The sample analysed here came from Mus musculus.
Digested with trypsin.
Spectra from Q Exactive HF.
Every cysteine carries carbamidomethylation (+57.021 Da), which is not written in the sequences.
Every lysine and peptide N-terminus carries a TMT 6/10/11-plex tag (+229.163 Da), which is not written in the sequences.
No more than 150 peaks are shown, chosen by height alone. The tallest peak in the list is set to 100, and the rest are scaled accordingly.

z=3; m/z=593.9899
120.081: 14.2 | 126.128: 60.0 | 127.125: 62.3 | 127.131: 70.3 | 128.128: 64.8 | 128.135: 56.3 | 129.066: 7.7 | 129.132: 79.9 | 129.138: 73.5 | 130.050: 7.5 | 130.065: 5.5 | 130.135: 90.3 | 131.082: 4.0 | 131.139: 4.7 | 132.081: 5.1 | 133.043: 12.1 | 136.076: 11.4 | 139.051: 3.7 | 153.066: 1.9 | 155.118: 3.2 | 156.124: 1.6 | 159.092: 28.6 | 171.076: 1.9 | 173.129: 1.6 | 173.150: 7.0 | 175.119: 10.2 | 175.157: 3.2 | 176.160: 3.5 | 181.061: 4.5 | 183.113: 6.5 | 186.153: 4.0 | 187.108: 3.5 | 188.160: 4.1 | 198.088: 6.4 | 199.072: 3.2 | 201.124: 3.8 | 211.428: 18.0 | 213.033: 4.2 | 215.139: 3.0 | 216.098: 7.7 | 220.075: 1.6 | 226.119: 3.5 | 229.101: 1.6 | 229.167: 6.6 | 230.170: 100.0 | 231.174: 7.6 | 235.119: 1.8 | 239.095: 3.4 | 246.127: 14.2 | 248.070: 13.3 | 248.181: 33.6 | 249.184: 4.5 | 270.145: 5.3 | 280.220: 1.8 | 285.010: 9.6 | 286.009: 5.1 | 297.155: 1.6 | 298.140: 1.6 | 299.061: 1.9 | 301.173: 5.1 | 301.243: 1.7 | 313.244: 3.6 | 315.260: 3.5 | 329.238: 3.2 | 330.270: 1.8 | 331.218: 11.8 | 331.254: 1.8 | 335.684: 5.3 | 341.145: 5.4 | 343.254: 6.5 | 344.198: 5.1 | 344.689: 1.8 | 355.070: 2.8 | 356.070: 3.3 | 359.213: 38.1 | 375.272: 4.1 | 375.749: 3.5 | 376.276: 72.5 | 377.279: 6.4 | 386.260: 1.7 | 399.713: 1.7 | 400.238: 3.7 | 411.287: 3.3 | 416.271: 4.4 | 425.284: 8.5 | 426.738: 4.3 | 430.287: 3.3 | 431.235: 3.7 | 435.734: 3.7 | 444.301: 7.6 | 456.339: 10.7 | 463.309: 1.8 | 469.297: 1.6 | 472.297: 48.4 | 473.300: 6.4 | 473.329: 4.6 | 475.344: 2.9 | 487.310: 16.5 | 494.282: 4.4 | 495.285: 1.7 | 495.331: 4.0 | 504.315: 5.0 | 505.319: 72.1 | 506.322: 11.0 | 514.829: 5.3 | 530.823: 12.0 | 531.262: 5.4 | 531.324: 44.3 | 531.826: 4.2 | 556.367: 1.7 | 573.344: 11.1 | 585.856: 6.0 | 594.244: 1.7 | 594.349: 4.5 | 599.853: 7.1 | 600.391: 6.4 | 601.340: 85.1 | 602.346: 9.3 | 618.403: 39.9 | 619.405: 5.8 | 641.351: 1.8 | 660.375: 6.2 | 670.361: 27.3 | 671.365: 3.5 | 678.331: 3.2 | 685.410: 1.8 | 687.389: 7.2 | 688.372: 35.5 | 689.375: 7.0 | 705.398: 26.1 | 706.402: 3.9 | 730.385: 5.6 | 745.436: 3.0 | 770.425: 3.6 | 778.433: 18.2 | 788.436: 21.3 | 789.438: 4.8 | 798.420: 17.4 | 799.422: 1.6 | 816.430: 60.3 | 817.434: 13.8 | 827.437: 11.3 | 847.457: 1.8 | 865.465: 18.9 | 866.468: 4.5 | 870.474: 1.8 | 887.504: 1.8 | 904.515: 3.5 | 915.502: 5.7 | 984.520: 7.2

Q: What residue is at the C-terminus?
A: It is lysine (K).

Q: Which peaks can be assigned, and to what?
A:
* 376.276 = y1
* 505.319 = y2
* 618.403 = y3
* 778.433 = y4
* 865.465 = y5
* 359.213 = b1
* 472.297 = b2
* 601.340 = b3
* 688.372 = b4
* 816.430 = b5
* 915.502 = b6
* 487.310 = y2-H2O
* 600.391 = y3-H2O
* 847.457 = y5-H2O
* 670.361 = b4-H2O
* 798.420 = b5-H2O
* 984.520 = b7-H2O
* 331.218 = a1
* 444.301 = a2
* 573.344 = a3
* 660.375 = a4
* 788.436 = a5
* 887.504 = a6
* 187.108 = VS internal
* 198.088 = SQ-H2O internal
* 216.098 = SQ internal
* 220.075 = SC-CO internal
* 248.070 = SC internal
* 133.043 = Imm-C(cam)
* 230.170 = whole tag
* 126.128 = tag reporter
* 127.125 = tag reporter
* 127.131 = tag reporter
* 128.128 = tag reporter
* 128.135 = tag reporter
* 129.132 = tag reporter
* 129.138 = tag reporter
* 130.135 = tag reporter
* 131.139 = tag reporter
* 231.174 = whole tag M+1
* 377.279 = y1 M+1
* 473.300 = b2 M+1
* 506.322 = y2 M+1
* 602.346 = b3 M+1
* 619.405 = y3 M+1
* 671.365 = b4-H2O M+1
* 689.375 = b4 M+1
* 789.438 = a5 M+1
* 799.422 = b5-H2O M+1
* 817.434 = b5 M+1
* 866.468 = y5 M+1

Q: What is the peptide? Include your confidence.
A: ELESQVSCLEK - 99%

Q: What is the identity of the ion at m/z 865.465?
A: That's y5 at m/z 865.465, in other words the last 5 residues (SCLEK), charge 1+.

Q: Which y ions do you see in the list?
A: y1, y2, y3, y4 and y5.

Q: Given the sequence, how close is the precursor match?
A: The calculated value is m/z 593.9903, and the resulting error is -0.6 ppm.

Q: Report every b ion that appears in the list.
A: b1, b2, b3, b4, b5 and b6.